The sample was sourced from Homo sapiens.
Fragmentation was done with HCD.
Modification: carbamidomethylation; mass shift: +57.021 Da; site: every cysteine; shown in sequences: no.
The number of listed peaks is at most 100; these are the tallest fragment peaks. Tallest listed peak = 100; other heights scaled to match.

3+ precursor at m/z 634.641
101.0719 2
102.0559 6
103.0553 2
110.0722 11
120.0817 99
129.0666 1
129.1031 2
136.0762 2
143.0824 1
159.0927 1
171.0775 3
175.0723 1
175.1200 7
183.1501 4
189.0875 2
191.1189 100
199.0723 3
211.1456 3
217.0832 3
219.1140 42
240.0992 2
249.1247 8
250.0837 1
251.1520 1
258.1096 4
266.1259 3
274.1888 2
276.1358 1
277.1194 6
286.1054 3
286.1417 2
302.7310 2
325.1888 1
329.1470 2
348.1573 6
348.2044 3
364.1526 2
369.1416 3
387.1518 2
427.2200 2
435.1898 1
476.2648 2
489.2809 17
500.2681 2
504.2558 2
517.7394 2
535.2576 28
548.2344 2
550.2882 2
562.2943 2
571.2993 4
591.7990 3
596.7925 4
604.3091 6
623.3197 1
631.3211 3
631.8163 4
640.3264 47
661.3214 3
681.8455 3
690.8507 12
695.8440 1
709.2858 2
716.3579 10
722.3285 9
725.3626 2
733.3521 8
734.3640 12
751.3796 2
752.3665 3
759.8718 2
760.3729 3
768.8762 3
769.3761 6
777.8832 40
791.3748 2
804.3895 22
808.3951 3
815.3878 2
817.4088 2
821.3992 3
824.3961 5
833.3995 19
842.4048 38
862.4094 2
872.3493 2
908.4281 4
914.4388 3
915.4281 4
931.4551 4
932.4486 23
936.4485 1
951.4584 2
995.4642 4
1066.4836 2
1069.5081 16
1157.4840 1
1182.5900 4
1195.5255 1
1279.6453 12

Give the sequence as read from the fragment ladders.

A neutral mass of 1900.901 Da follows from the precursor at m/z 634.641 with charge 3+.

y ions, from the C-terminus, starting at water plus a proton (19.018):
y1 175.1200: +156.1022 = R
y2 274.1888: +99.0688 = V
y4 489.2809: +215.0921 = a gap that fits N + T, or Q + S (order open)
y5 604.3091: +115.0282 = D
y6 733.3521: +129.0430 = E
y7 804.3895: +71.0374 = A
y8 932.4486: +128.0591 = Q
y9 1069.5081: +137.0595 = H
y10 1182.5900: +113.0819 = L/I
y11 1279.6453: +97.0553 = P
Last y -> MH+ (whole peptide): 622.26 = a stretch that the mass alone does not identify

b series, N-terminal end first, starting from the mass of a proton (1.007):
b2 219.1140: +218.1067 = a gap that fits A + F (order open)
b3 348.1573: +129.0433 = E
b4 435.1898: +87.0325 = S

Given the precursor mass, the b ion at 435.1898 and the y ion at 1279.6453 break bonds that are 188.08 apart: a gap that fits G + M, or S + T (order open)

Sequence with mass gaps: [218.1067]ES[188.08]PLHQAED[215.0921]VR. Read L as L or I.

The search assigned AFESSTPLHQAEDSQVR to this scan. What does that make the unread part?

Gap 218.1067 -> AF (218.106)
Gap 188.08 -> ST (188.080)
Gap 215.0921 -> SQ (215.091)
Calculated mass 1900.892 Da; observed 1900.901 Da.

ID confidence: firm, 99%
Ions assigned: Q immonium at 101.0719, E immonium at 102.0559, H immonium at 110.0722, F immonium at 120.0817, internal ST-H2O at 171.0775, internal SS at 175.0723, y1 at 175.1200, internal PL-CO at 183.1501, internal ST at 189.0875, a2 at 191.1189, internal ES-H2O at 199.0723, internal PL at 211.1456, internal ES at 217.0832, b2 at 219.1140, internal FE-CO at 249.1247, internal LH at 251.1520, internal HQ at 266.1259, y2 at 274.1888, internal FE at 277.1194, internal STP at 286.1417, internal QAE at 329.1470, b3 at 348.1573, internal PLH at 348.2044, internal FES at 364.1526, b4 at 435.1898, internal PLHQ at 476.2648, y4 at 489.2809, y9++ at 535.2576, y10++ at 591.7990, y5 at 604.3091, y11-H2O++ at 631.3211, y11-NH3++ at 631.8163, y11++ at 640.3264, y12-H2O++ at 681.8455, y12++ at 690.8507, y13-H2O++ at 725.3626, y6 at 733.3521, y13++ at 734.3640, y14-H2O++ at 768.8762, y14-NH3++ at 769.3761, y14++ at 777.8832, y7 at 804.3895, y15++ at 842.4048, y8-H2O at 914.4388, y8-NH3 at 915.4281, y8 at 932.4486, p++ at 951.4584, y9 at 1069.5081, y10 at 1182.5900, y11 at 1279.6453